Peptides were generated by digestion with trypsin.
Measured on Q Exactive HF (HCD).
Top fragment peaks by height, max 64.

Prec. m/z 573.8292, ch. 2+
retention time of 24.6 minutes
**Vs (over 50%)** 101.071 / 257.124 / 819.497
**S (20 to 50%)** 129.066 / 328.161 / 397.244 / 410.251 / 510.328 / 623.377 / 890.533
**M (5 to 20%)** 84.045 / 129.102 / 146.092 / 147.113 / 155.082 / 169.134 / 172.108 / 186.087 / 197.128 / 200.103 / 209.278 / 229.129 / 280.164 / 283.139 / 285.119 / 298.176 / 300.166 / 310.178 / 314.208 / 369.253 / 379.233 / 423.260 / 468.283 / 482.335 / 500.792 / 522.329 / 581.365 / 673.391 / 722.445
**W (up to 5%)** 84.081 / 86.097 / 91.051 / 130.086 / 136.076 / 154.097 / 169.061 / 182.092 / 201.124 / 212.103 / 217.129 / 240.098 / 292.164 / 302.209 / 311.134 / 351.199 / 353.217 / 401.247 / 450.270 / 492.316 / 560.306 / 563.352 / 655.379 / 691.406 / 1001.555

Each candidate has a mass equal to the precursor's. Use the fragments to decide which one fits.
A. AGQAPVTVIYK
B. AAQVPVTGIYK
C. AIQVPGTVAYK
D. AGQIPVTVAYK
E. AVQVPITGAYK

Option A.

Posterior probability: 99%
Explained peaks: 819.50 is y7, 257.12 is b3, 101.07 is a2, 397.24 is internal-PVTV, 129.07 is b2, 890.53 is y8, 623.38 is y5, 410.25 is y7 2+, 328.16 is b4, 510.33 is internal-PVTVI, 186.09 is internal-GQ, 423.26 is y3, 84.05 is Q-NH3 immonium, 310.18 is y2, 298.18 is internal-PVT, 280.16 is internal-PVT-H2O, 229.13 is a3, 147.11 is y1, 169.13 is internal-PV-CO, 722.45 is y6, 522.33 is y4, 200.10 is internal-QA, 300.17 is a4, 197.13 is internal-PV, 673.39 is internal-PVTVIY, 500.79 is y9-H2O 2+, 172.11 is internal-QA-CO, 129.10 is y1-H2O, 314.21 is internal-TVI, 240.10 is b3-NH3, 201.12 is internal-VT, 130.09 is y1-NH3, 311.13 is b4-NH3, 136.08 is Y immonium, 292.16 is y2-H2O, 86.10 is L/I immonium, 401.25 is y7-H2O 2+, 84.08 is K-NH3 immonium